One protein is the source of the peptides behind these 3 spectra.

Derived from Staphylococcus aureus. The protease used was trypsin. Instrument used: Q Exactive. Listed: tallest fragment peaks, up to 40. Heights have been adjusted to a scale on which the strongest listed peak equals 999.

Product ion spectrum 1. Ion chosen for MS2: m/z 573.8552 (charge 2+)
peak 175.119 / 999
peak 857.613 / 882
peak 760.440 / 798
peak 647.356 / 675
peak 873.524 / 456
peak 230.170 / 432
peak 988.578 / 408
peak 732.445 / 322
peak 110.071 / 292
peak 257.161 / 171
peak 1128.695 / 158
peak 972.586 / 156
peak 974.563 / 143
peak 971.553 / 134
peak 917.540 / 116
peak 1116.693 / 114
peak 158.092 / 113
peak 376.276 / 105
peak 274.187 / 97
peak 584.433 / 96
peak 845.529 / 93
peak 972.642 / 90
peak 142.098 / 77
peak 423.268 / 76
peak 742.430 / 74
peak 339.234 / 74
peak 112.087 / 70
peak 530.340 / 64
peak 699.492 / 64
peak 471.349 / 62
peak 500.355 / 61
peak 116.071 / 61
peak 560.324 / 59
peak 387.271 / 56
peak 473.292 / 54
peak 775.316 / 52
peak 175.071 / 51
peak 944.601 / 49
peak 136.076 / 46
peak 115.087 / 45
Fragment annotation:
mz,ion
175.119,y1
274.187,y2
387.271,y3
500.355,y4
857.613,y5
972.642,y6
530.340,y7^2+
175.071,b2
647.356,b4
760.440,b5
873.524,b6
972.586,b7
158.092,y1-NH3
257.161,y2-NH3
742.430,b5-H2O
732.445,a5
845.529,a6
944.601,a7
471.349,int. K(+229.16)L
473.292,int. DK(+229.16)
560.324,int. SDK(+229.16)
584.433,int. K(+229.16)LI
112.087,R-NH3 immonium
230.170,intact tag
First choice: SSDK(+229.16)LIVR
Confidence: near certain

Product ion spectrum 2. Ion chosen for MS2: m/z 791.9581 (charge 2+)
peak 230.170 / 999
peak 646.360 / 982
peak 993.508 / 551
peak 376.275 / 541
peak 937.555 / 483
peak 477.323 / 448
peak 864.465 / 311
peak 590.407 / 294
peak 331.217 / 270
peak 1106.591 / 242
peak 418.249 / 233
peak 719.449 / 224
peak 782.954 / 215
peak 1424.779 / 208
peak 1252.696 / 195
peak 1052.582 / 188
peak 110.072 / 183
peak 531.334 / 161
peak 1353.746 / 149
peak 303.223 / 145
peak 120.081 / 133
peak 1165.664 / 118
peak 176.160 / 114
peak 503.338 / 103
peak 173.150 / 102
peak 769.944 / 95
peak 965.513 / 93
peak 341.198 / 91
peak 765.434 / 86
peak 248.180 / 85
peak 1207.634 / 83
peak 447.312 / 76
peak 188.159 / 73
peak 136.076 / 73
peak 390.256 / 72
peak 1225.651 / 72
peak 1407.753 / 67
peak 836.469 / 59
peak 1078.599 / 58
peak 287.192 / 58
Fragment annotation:
mz,ion
376.275,y1
477.323,y2
590.407,y3
719.449,y4
937.555,y6
1052.582,y7
1165.664,y8
1252.696,y9
331.217,b1
418.249,b2
531.334,b3
646.360,b4
864.465,b6
993.508,b7
1106.591,b8
1207.634,b9
303.223,a1
390.256,a2
503.338,a3
836.469,a6
965.513,a7
1078.599,a8
782.954,precursor-H2O^2+
120.081,F immonium
230.170,intact tag
First choice: (+229.16)-TSLDFAEITK(+229.16)
Confidence: near certain

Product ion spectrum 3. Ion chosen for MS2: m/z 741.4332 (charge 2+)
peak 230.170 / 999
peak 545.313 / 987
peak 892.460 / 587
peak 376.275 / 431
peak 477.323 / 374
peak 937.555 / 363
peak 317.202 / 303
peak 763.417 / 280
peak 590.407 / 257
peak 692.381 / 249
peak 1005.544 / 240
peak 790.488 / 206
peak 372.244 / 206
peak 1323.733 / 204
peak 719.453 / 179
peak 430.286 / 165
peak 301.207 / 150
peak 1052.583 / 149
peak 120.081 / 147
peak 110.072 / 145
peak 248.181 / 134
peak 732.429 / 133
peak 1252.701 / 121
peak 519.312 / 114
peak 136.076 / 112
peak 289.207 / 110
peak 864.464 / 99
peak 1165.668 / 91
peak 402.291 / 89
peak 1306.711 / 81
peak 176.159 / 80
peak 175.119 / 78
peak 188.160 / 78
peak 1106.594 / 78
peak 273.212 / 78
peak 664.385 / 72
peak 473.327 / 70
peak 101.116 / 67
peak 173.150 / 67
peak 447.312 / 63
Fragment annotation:
mz,ion
376.275,y1
477.323,y2
590.407,y3
719.453,y4
790.488,y5
937.555,y6
1052.583,y7
1165.668,y8
317.202,b1
430.286,b2
545.313,b3
692.381,b4
763.417,b5
892.460,b6
1005.544,b7
1106.594,b8
289.207,a1
402.291,a2
664.385,a4
864.464,a6
732.429,precursor-H2O^2+
120.081,F immonium
230.170,intact tag
First choice: (+229.16)-SLDFAEITK(+229.16)
Confidence: near certain

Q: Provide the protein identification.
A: Large ribosomal subunit protein uL2 (rplB, P60431).

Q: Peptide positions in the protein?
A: TSLDFAEITK (17-26), SLDFAEITK (18-26), SSDKLIVR (265-272).

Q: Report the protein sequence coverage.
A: The coverage comes to 18 of 277 residues, or 6%.